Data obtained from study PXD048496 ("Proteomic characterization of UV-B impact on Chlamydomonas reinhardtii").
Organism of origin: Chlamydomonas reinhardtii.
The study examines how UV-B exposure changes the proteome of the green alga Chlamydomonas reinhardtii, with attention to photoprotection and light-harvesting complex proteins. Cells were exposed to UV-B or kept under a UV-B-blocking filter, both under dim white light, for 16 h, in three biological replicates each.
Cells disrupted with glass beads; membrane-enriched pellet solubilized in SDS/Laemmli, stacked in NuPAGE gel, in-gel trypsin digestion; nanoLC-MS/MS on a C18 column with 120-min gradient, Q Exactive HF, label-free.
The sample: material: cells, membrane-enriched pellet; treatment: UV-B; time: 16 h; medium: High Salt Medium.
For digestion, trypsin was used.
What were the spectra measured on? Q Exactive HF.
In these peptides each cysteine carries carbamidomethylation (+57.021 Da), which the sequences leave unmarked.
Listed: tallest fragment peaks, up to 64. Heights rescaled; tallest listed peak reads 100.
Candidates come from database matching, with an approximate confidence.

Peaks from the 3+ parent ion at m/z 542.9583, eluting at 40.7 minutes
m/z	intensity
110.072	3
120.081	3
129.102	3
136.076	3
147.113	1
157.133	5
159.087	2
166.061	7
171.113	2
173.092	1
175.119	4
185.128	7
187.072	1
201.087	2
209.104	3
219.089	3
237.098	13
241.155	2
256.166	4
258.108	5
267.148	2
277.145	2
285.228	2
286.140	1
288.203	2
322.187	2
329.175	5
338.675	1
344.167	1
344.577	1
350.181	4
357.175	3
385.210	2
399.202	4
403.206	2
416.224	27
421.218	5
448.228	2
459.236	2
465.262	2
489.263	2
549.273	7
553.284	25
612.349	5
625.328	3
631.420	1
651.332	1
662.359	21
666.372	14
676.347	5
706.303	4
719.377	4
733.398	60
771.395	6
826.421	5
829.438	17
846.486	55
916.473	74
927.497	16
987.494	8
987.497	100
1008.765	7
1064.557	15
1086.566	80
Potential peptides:
1. IAAEGVVASYIHPGSR	0.99
Modifications: none
Chemical formula: C72H115N21O22
Theoretical neutral mass: 1625.8526 Da
Precursor error: +0.3 ppm
Explained intensity: 57%
Cleavages seen: 11 of 15
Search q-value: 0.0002
Precursor neutral mass: 1625.853 Da
Ion assignments: 175.119 is y1 | 416.224 is y4 | 553.284 is y5 | 277.145 is y5^2 | 666.372 is y6 | 829.438 is y7 | 916.473 is y8 | 987.497 is y9 | 1086.566 is y10 | 185.128 is b2 | 256.166 is b3 | 385.210 is b4 | 399.202 is y4-NH3 | 157.133 is a2 | 171.113 is int. VA | 173.092 is int. AE-CO | 187.072 is int. EG | 201.087 is int. AE | 258.108 is int. AEG | 286.140 is int. EGV | 357.175 is int. AEGV | 110.072 is H immonium | 136.076 is Y immonium